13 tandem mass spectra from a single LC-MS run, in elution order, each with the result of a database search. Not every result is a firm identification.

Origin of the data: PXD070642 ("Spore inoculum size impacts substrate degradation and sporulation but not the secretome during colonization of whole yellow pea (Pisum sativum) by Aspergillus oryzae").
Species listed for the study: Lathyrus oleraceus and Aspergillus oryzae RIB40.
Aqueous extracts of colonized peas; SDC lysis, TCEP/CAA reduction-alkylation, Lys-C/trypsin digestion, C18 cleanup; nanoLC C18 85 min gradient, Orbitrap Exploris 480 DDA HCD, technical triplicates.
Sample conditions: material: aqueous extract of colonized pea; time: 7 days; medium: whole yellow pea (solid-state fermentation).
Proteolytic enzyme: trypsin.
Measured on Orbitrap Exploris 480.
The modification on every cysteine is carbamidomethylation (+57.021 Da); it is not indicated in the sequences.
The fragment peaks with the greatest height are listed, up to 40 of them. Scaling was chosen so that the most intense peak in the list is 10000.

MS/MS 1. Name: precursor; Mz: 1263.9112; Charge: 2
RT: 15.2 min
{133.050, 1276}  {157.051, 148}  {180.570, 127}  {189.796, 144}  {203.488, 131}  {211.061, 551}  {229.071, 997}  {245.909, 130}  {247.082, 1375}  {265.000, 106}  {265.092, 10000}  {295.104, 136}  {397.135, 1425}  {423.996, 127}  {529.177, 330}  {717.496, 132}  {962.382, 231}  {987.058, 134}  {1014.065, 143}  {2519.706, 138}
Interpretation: no reliable match

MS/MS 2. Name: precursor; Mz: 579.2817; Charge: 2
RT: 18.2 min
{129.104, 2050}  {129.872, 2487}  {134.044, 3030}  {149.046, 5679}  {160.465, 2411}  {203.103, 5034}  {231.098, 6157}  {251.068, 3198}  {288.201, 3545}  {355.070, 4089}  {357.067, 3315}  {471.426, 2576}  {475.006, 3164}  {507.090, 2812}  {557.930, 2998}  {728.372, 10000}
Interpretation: TEAQGGNPDLR (confidence 60%)
Fragment annotation:
288.201 → y2
728.372 → y7
231.098 → b2
203.103 → a2

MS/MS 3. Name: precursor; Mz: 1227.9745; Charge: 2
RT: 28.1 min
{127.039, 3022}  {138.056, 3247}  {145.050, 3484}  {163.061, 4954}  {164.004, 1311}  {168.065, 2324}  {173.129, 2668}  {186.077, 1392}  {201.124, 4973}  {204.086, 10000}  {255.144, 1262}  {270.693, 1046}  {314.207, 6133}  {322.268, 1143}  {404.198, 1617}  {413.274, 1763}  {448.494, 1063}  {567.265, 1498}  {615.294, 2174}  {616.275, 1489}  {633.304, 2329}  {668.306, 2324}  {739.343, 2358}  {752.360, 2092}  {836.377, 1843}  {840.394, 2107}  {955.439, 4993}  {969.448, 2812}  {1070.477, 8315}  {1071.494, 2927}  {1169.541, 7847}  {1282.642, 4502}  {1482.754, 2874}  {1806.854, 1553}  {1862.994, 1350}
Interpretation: unknown

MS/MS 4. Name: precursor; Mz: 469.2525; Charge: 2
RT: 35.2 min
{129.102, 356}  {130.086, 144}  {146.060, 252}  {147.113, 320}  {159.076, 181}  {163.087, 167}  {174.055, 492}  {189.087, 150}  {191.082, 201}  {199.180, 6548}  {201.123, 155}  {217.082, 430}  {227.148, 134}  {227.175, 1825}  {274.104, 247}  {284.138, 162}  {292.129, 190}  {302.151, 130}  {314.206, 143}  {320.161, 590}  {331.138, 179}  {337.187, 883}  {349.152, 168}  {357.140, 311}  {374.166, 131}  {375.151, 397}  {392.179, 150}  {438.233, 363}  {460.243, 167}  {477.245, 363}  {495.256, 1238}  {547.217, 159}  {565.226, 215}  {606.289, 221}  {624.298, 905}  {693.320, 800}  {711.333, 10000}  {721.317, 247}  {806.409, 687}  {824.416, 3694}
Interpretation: LLSFAGSDK (confidence 70%)
Fragment annotation:
147.113 → y1
624.298 → y6
711.333 → y7
824.416 → y8
227.175 → b2
314.206 → b3
129.102 → y1-H2O
130.086 → y1-NH3
606.289 → y6-H2O
693.320 → y7-H2O
806.409 → y8-H2O
199.180 → a2
460.243 → prec-H2O++
201.123 → int LS

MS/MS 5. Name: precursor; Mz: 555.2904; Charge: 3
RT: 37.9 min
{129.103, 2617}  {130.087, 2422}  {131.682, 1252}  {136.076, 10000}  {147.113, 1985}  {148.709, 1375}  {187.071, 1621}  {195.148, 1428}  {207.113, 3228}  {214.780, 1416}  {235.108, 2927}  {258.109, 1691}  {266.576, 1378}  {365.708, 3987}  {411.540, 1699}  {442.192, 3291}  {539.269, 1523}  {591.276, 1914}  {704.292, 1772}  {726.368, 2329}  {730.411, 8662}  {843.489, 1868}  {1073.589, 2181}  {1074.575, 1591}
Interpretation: YADAAVTELPDGSVKK (confidence 90%)
Mods: none
Formula: C73H118N18O26
Error: +1.7 ppm
Explained intensity: 70%
Protein match: Dipeptidase (AO090023000428, Q2UHJ0)
Protein positions: 158-173
Order taken from the database: Y1-A2, D3-V6, T7-E8, P10-K15
Fragment annotation:
147.113 → y1
730.411 → y7
365.708 → y7++
843.489 → y8
1073.589 → y10
235.108 → b2
591.276 → b6
129.103 → y1-H2O
130.087 → y1-NH3
207.113 → a2
187.071 → int AD
258.109 → int ADA
136.076 → imm. Y

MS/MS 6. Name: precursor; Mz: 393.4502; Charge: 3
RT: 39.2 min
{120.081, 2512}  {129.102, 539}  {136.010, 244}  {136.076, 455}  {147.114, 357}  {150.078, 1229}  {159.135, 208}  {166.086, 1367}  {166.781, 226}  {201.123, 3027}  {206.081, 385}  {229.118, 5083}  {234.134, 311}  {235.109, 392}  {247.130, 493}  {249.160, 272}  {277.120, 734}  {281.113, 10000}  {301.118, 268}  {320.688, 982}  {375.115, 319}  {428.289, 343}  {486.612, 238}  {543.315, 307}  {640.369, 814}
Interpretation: unknown

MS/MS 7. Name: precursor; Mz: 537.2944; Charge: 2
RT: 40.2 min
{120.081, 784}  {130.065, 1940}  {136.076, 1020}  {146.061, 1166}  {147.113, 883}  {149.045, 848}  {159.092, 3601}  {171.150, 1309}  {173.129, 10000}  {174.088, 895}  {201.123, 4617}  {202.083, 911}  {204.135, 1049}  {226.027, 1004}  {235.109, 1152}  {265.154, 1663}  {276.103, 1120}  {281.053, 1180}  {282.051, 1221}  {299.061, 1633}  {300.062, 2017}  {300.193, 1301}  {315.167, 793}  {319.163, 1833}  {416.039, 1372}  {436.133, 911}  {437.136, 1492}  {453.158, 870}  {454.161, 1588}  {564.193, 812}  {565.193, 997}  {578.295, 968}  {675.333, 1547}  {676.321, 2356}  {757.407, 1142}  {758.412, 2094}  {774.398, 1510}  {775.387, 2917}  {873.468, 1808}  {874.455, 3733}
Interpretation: SIVVDEINGK (confidence 85%)
Mods: none
Formula: C46H80N12O17
Error: -2.0 ppm
Explained intensity: 32%
Protein match: DNA, SC005 (AO090005000327, Q2USR1)
Protein positions: 78-87
Order taken from the database: S1-I2, D5-N8
Fragment annotation:
147.113 → y1
204.135 → y2
675.333 → y6
774.398 → y7
873.468 → y8
201.123 → b2
300.193 → b3
173.129 → a2

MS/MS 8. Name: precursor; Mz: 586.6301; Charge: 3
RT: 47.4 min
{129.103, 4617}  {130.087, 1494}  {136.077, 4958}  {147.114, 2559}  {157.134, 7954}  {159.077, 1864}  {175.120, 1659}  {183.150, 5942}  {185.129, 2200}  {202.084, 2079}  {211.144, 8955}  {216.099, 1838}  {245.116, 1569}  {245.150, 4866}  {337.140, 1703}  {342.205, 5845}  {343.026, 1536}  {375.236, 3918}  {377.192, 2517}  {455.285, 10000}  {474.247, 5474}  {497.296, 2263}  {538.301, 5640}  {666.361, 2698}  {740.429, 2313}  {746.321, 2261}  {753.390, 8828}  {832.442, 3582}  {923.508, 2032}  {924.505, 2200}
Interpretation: AIGTYQNSGLSQYTVR (confidence 90%)
Mods: none
Formula: C76H120N22O26
Error: -3.4 ppm
Explained intensity: 39%
Protein match: alkaline phosphatase (AO090012000725, Q2UC62)
Protein positions: 512-527
Order taken from the database: A1-I2, G3-S8, G9-L10, T14-V15
Fragment annotation:
175.120 → y1
375.236 → y3
538.301 → y4
666.361 → y5
753.390 → y6
377.192 → y6++
923.508 → y8
185.129 → b2
157.134 → a2
136.077 → imm. Y
924.505 → y8 13C

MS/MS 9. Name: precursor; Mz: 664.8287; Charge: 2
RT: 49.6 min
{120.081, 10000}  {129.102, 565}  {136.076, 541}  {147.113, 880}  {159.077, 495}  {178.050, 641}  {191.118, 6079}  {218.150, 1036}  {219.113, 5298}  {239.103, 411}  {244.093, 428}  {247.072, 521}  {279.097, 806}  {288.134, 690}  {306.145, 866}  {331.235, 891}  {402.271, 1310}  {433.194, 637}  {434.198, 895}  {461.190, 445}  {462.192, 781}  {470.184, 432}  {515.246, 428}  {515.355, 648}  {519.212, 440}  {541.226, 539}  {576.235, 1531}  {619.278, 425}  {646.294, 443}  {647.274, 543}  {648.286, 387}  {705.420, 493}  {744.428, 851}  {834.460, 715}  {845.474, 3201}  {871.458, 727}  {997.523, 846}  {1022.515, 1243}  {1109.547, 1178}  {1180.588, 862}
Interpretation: no reliable match

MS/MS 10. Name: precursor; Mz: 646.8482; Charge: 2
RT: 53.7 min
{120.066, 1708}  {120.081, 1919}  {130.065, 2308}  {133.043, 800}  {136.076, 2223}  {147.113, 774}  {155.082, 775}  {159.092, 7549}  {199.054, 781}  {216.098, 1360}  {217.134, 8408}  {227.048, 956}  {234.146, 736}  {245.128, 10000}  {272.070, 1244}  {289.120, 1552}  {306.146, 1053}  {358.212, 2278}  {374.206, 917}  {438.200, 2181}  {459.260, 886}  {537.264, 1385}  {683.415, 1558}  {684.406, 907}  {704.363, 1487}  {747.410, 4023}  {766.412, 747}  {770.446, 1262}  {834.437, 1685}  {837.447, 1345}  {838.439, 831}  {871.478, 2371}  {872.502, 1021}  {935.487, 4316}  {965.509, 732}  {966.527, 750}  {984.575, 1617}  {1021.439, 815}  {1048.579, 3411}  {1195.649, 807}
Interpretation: PFITSPIVGM(ox)SK (confidence 90%)
Mods: oxidation on M10
Formula: C59H97N13O17S
Error: -2.1 ppm
Explained intensity: 57%
Order taken from the database: P6-I7, G9-M10
Fragment annotation:
147.113 → y1
234.146 → y2
438.200 → y4
537.264 → y5
747.410 → y7
374.206 → y7++
834.437 → y8
935.487 → y9
1048.579 → y10
1195.649 → y11
245.128 → b2
358.212 → b3
459.260 → b4
770.446 → y8-CH4SO
984.575 → y10-CH4SO
217.134 → a2
120.081 → imm. F
Another precursor seems to contribute: SGALQATYDLVR/2 at m/z 647.34, with b3 216.098, y6 766.412, y7 837.447, y8 965.509

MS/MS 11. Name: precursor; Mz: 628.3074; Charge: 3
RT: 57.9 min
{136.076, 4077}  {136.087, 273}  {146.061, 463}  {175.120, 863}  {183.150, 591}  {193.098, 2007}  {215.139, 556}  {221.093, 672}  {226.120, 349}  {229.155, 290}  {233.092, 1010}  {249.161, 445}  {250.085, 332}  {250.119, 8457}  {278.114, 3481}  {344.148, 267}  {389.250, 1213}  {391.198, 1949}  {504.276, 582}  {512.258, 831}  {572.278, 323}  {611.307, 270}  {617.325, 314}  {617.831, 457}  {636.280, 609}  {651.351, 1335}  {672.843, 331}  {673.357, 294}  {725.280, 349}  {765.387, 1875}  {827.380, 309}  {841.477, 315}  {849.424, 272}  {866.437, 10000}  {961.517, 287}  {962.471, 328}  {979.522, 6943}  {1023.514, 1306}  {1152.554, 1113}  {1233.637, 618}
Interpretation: unidentified
Seems to contain ions of: NYITNFDTLR/2 at m/z 628.82, with y1 175.120, b2 278.114, y3 389.250, b3 391.198, y4 504.276, y6 765.387, y7 866.437, y8 979.522

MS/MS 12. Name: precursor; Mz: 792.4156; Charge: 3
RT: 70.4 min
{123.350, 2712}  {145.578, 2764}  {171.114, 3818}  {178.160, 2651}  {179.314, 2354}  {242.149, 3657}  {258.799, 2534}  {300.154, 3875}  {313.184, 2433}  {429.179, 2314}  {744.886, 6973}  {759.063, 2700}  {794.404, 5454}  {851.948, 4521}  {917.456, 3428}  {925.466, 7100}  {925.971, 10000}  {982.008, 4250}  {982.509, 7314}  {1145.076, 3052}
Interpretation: VAELLFDVPVNYSRPNDGTLR (confidence 90%)
Mods: none
Formula: C106H167N29O33
Error: -1.3 ppm
Explained intensity: 58%
Protein match: DNA, SC003 (AO090003000302, Q2ULR2)
Protein positions: 19-39
Order taken from the database: V1-A2, F6-D7, P9-R21
Fragment annotation:
744.886 → y13++
794.404 → y14++
925.466 → y16++
982.008 → y17++
171.114 → b2
300.154 → b3
925.971 → y16++ 13C
982.509 → y17++ 13C

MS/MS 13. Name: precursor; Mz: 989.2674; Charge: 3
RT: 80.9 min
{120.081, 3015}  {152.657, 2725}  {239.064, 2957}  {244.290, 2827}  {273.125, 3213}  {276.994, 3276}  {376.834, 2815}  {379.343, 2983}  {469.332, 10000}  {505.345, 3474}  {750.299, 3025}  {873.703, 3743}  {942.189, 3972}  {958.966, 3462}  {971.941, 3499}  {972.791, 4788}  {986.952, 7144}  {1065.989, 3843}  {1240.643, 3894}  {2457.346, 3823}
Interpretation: none found